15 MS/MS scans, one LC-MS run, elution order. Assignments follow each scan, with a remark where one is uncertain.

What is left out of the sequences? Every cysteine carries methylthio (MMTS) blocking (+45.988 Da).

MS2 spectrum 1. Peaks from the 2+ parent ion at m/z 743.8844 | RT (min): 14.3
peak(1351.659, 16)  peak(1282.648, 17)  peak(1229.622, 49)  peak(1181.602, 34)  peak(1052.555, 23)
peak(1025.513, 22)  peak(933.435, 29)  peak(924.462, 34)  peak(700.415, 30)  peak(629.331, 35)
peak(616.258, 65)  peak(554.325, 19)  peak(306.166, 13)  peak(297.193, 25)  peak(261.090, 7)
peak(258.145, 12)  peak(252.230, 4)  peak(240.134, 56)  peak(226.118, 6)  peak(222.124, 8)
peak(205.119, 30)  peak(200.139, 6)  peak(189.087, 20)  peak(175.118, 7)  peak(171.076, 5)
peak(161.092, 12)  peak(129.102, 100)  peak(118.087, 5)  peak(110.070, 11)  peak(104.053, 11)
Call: KEPAKPAGAAMETSV (confidence 90%)
Annotated peaks:
104.05 → Imm-M
118.09 → y1
161.09 → TS-CO internal
171.08 → TS-H2O internal
189.09 → TS internal
200.14 → AK internal
205.12 → y2
226.12 → PAG internal
240.13 → b2-H2O
258.15 → b2
261.09 → ME internal
297.19 → PAK internal
306.17 → y3
554.33 → b5
933.44 → y10
1052.56 → b11
1181.60 → b12
1229.62 → y13
1282.65 → b13
1351.66 → b14-H2O

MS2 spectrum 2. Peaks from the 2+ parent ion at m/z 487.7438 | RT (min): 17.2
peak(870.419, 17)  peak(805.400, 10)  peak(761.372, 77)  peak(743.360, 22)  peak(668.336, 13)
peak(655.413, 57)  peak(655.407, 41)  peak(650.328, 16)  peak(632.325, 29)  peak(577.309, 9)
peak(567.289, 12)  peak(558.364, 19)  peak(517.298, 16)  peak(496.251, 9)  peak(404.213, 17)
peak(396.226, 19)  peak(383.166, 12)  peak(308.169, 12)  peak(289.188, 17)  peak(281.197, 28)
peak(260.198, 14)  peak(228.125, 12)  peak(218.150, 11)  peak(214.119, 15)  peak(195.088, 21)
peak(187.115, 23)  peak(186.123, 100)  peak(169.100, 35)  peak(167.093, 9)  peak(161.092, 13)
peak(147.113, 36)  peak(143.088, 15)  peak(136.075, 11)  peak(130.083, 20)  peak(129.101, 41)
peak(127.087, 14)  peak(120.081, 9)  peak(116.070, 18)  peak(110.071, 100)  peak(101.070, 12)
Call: NVEDLDAAK (confidence 99%)
Annotated peaks:
129.10 → y1-H2O
147.11 → y1
186.12 → a2
214.12 → b2
218.15 → y2
289.19 → y3
404.21 → y4
517.30 → y5
632.33 → y6
743.36 → y7-H2O
761.37 → y7

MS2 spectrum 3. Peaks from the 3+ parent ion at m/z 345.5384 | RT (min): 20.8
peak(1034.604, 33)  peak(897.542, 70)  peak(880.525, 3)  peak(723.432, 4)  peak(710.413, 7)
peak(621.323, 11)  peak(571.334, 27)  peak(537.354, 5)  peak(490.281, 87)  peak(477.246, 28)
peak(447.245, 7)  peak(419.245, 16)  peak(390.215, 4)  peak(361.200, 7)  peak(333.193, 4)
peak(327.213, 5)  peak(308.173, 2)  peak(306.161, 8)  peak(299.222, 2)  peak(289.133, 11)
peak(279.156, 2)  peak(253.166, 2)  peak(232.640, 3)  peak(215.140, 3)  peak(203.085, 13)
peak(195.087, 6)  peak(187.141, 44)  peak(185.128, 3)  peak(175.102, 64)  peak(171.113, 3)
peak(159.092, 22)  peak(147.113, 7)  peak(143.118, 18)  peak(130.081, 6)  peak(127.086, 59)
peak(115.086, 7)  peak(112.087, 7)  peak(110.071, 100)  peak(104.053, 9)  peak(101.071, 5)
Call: HGIRPLWR (confidence 98%)
Annotated peaks:
110.07 → Imm-H
112.09 → Imm-R-NH3
159.09 → Imm-W
195.09 → b2
232.64 → b4++
308.17 → b3
327.21 → GIR internal
361.20 → y2
447.25 → b4-NH3
571.33 → y4
710.41 → y5-NH3
897.54 → y7
1034.60 → p

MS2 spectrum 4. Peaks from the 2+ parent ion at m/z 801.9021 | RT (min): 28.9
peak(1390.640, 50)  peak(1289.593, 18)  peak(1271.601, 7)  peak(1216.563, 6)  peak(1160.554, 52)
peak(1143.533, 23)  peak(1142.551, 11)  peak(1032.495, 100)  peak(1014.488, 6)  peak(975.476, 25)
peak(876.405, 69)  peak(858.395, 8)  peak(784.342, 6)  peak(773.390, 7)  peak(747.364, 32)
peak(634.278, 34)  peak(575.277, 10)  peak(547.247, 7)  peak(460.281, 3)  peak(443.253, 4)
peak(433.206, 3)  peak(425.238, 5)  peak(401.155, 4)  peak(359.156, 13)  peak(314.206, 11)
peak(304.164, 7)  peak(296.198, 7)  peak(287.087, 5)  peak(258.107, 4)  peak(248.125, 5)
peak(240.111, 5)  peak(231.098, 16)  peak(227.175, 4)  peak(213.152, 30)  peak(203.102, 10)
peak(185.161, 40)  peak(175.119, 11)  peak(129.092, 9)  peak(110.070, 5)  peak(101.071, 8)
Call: LVTEQGVELSNEER (confidence 99%)
Annotated peaks:
101.07 → Imm-Q
175.12 → y1
203.10 → TE-CO internal
231.10 → TE internal
258.11 → EQ internal
296.20 → b3-H2O
304.16 → y2
314.21 → b3
359.16 → TEQ internal
425.24 → b4-H2O
433.21 → y3
443.25 → b4
547.25 → y4
634.28 → y5
747.36 → y6
858.40 → y7-H2O
876.41 → y7
975.48 → y8
1014.49 → y9-H2O
1032.50 → y9
1142.55 → y10-H2O
1143.53 → y10-NH3
1160.55 → y10
1289.59 → y11
1390.64 → y12

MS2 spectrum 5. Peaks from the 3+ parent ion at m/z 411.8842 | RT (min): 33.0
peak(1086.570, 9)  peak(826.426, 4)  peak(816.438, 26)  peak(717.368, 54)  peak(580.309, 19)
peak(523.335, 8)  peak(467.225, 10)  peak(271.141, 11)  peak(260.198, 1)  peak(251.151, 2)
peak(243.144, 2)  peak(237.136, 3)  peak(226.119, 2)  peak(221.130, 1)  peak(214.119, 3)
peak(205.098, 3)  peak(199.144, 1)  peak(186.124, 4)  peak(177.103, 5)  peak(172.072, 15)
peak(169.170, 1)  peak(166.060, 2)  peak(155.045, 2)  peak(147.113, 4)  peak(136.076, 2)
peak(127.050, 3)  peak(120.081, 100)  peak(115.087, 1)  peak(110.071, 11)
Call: FGNVVHLYER (confidence 99%)
Annotated peaks:
110.07 → Imm-H
120.08 → Imm-F
136.08 → Imm-Y
172.07 → GN internal
177.10 → a2
186.12 → NV-CO internal
199.14 → VV internal
205.10 → b2
214.12 → NV internal
237.14 → VH internal
251.15 → HL internal
271.14 → GNV internal
467.23 → y3
580.31 → y4
717.37 → y5
816.44 → y6
1086.57 → y9

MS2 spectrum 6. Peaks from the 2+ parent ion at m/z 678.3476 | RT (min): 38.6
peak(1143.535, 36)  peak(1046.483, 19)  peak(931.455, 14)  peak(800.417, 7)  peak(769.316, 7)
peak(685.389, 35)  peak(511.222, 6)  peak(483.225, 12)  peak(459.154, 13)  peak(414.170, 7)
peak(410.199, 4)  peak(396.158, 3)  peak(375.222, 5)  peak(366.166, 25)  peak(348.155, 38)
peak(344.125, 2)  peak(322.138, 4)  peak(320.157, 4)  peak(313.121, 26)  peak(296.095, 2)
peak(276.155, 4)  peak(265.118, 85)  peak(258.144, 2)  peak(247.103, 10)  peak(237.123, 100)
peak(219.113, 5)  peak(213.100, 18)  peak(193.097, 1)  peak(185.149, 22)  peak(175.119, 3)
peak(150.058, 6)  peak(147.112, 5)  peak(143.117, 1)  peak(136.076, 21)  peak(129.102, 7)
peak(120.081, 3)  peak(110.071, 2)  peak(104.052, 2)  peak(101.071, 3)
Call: LVPDMDPNVVEK (confidence 99%)
Annotated peaks:
104.05 → Imm-M
129.10 → y1-H2O
147.11 → y1
258.14 → y2-H2O
276.16 → y2
344.13 → PDM internal
375.22 → y3
459.15 → PDMD internal
685.39 → y6
800.42 → y7
931.46 → y8
1046.48 → y9
1143.54 → y10

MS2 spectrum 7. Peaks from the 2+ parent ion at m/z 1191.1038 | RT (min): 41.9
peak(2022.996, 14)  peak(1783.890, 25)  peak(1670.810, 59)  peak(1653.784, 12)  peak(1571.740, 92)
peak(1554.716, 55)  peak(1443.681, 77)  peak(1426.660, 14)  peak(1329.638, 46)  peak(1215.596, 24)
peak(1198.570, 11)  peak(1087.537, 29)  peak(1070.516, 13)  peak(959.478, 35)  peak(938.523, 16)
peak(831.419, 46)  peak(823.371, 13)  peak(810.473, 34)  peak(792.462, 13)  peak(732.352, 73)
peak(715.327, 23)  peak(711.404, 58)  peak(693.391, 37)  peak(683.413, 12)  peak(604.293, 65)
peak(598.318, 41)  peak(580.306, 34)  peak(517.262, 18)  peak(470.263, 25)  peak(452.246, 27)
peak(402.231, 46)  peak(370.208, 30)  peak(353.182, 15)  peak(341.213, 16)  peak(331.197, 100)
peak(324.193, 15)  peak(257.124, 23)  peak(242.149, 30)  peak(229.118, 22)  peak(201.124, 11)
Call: EVLQQLVQNNQQQVQSDAPSK (confidence 99%)
Annotated peaks:
201.12 → a2
229.12 → b2
242.15 → LQ internal
257.12 → QQ internal
324.19 → b3-H2O
331.20 → y3
370.21 → LQQ internal
402.23 → y4
452.25 → b4-H2O
470.26 → b4
517.26 → y5
580.31 → b5-H2O
598.32 → b5
604.29 → y6
683.41 → a6
693.39 → b6-H2O
711.40 → b6
715.33 → y7-NH3
732.35 → y7
792.46 → b7-H2O
810.47 → b7
831.42 → y8
938.52 → b8
959.48 → y9
1070.52 → y10-NH3
1087.54 → y10
1198.57 → y11-NH3
1215.60 → y11
1329.64 → y12
1426.66 → y13-NH3
1443.68 → y13
1554.72 → y14-NH3
1571.74 → y14
1653.78 → y15-NH3
1670.81 → y15
1783.89 → y16
2023.00 → y18-NH3

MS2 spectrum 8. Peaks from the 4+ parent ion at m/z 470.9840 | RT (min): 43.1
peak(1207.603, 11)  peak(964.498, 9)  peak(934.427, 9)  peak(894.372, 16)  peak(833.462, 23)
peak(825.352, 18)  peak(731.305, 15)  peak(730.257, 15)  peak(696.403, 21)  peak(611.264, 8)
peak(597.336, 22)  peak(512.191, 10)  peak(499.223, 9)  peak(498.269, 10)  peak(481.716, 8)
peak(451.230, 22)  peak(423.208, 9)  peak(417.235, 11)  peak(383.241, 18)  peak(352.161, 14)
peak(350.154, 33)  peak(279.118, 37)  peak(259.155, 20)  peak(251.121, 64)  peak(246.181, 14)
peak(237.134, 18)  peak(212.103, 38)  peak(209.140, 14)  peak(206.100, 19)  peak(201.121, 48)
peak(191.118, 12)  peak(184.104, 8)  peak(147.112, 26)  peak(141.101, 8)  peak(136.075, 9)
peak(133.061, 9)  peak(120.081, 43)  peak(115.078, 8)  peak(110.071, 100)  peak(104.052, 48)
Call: MFAPNIDQMHVVDHVK (confidence 99%)
Annotated peaks:
104.05 → Imm-M
110.07 → Imm-H
120.08 → Imm-F
147.11 → y1
209.14 → HV-CO internal
212.10 → PN internal
237.13 → HV internal
246.18 → y2
251.12 → a2
279.12 → b2
350.15 → b3
352.16 → VDH internal
383.24 → y3
417.24 → y7++
451.23 → HVVD internal
498.27 → y4
512.19 → DQMH internal
597.34 → y5
696.40 → y6
833.46 → y7
964.50 → y8
1207.60 → y10

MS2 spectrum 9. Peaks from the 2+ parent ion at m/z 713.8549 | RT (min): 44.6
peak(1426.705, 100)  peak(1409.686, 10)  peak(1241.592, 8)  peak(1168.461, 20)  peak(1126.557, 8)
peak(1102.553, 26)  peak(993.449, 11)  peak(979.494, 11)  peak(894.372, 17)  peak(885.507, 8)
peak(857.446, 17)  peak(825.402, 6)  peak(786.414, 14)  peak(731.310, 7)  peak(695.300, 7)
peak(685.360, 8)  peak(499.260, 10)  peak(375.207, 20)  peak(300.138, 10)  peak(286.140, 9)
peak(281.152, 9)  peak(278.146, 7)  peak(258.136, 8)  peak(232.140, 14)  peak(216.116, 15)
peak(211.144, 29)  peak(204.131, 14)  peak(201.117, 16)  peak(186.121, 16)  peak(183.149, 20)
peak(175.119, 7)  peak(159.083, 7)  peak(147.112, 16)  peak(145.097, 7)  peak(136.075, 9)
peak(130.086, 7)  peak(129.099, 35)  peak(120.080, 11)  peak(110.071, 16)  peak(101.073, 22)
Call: GKDFEFSQLPMK (confidence 90%)
Annotated peaks:
120.08 → Imm-F
130.09 → y1-NH3
147.11 → y1
186.12 → b2
375.21 → y3
685.36 → y6-H2O
979.49 → y8
1126.56 → y9
1241.59 → y10
1426.71 → p

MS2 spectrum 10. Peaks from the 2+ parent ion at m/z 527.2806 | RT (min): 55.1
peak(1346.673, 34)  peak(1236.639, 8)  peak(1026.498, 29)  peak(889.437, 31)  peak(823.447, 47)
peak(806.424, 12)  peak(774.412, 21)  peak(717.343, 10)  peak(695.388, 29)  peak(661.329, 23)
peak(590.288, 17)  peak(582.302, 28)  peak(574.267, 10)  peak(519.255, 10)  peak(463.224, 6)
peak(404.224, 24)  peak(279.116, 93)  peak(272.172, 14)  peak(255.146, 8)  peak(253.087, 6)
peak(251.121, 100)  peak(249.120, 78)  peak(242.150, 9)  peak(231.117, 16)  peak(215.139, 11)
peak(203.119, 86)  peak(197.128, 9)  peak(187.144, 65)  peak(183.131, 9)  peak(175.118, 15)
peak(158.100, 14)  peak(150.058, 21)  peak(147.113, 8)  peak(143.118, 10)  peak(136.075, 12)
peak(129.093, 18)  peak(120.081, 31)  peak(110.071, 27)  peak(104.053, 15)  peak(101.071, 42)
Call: MVQLYFPR (confidence 99%)
Annotated peaks:
101.07 → Imm-Q
104.05 → Imm-M
120.08 → Imm-F
136.08 → Imm-Y
175.12 → y1
203.12 → a2
231.12 → b2
255.15 → y2-NH3
272.17 → y2
582.30 → y4
695.39 → y5
806.42 → y6-NH3
823.45 → y6

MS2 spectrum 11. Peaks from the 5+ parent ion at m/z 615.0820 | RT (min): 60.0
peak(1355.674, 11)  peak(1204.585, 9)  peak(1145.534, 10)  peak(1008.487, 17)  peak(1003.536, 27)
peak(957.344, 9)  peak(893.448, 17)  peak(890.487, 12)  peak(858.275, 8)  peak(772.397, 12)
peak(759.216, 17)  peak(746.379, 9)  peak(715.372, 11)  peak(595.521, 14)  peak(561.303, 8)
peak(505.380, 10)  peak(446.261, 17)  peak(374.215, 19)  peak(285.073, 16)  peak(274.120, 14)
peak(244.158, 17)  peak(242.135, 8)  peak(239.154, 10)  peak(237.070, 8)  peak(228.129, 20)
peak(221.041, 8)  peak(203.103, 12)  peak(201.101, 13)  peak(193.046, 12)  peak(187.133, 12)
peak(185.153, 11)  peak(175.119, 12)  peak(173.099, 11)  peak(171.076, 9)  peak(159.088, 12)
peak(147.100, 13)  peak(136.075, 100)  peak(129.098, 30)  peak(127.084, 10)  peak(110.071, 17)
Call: YCAETLNCREEALKPLHDFANDAISR (confidence 90%)
Annotated peaks:
110.07 → Imm-H
136.08 → Imm-Y
175.12 → y1
285.07 → a2
561.30 → y5
746.38 → y7
893.45 → y8
1145.53 → y10
1355.67 → y12

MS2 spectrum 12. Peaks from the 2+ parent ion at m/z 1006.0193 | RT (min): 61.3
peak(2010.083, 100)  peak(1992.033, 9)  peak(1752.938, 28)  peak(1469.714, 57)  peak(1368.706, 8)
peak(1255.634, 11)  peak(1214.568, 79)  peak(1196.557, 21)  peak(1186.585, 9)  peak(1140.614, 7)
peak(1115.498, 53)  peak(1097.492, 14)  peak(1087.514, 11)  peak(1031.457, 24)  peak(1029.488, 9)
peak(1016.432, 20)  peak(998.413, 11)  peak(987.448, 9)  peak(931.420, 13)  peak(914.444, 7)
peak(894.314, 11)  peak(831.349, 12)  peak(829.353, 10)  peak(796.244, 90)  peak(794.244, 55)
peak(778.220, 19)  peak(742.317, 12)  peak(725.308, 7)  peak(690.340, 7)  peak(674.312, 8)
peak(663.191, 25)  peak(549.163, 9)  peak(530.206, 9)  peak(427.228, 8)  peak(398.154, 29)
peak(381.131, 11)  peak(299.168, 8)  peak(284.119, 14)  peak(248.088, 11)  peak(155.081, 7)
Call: ILSEAEIDTHLVSLAERD (confidence 60%); else none of these (confidence 40%)
Annotated peaks:
690.34 → y6
1140.61 → y10
1255.63 → y11
1368.71 → y12

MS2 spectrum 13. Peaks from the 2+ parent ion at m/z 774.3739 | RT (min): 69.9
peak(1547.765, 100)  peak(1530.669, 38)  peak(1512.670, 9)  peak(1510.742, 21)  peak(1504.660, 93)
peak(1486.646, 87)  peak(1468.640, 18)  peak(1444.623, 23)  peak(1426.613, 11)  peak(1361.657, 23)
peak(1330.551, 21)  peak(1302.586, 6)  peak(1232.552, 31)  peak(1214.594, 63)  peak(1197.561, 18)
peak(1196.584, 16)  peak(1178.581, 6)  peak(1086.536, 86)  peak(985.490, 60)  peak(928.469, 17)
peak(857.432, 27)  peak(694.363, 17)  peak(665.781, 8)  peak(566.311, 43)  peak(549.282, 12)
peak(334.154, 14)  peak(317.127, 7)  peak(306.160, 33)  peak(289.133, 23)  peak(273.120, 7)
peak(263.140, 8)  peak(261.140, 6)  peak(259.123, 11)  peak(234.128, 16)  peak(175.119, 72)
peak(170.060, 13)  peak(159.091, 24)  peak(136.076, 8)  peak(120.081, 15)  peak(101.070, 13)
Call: WFQTGAYQPFFR (confidence 99%)
Annotated peaks:
101.07 → Imm-Q
120.08 → Imm-F
136.08 → Imm-Y
159.09 → Imm-W
175.12 → y1
306.16 → a2
334.15 → b2
549.28 → y4-NH3
566.31 → y4
694.36 → y5
857.43 → y6
928.47 → y7
985.49 → y8
1086.54 → y9
1196.58 → y10-H2O
1197.56 → y10-NH3
1214.59 → y10
1361.66 → y11

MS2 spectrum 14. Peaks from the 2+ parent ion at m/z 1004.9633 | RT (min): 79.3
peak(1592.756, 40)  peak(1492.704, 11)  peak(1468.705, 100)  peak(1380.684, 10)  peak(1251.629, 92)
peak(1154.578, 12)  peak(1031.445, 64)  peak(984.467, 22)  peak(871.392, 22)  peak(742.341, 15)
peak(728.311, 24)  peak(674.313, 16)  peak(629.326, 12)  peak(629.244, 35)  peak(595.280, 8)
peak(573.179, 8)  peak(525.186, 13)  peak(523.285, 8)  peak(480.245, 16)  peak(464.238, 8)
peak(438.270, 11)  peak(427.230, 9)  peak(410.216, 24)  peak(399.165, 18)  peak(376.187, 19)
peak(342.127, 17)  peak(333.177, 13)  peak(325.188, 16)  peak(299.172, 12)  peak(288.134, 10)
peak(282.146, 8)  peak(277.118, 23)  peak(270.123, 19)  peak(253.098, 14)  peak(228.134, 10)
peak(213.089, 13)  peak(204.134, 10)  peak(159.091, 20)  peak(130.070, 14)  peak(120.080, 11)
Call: WTEPDEPGLLEFMSTEK (confidence 99%)
Annotated peaks:
120.08 → Imm-F
159.09 → Imm-W
270.12 → b2-H2O
288.13 → b2
342.13 → EPD internal
399.17 → b3-H2O
464.24 → y4
595.28 → y5
742.34 → y6
871.39 → y7
984.47 → y8
1154.58 → y10
1251.63 → y11
1380.68 → y12
1592.76 → y14

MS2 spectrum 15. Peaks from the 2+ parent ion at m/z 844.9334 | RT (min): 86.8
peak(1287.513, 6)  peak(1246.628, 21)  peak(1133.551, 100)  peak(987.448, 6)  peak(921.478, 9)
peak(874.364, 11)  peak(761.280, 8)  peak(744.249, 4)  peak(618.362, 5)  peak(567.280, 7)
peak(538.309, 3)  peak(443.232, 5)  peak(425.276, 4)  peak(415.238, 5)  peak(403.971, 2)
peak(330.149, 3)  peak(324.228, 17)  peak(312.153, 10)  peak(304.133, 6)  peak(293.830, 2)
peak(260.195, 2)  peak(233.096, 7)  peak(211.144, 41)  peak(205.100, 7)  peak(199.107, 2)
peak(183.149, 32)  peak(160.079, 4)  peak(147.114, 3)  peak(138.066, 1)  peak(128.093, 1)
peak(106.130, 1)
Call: MTPILPDSTDMNILK (confidence 99%)
Annotated peaks:
147.11 → y1
183.15 → PI-CO internal
199.11 → TP internal
205.10 → a2
211.14 → PI internal
233.10 → b2
260.20 → y2
324.23 → PIL internal
330.15 → b3
415.24 → a4
425.28 → TPIL internal
443.23 → b4
538.31 → b5-H2O
567.28 → y10++
618.36 → y5
921.48 → y8
1133.55 → y10
1246.63 → y11

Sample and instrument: The sample was taken from Acipenser baerii. Egg proteins extracted in urea/CHAPS lysis buffer; FASP digestion with TCEP/MMTS and trypsin; Evosep One 88 min gradient on C18 AQ column; Orbitrap Exploris 480 data-dependent acquisition, top 40, HCD NCE 30%. Protease used: trypsin. Instrument: Orbitrap Exploris 480.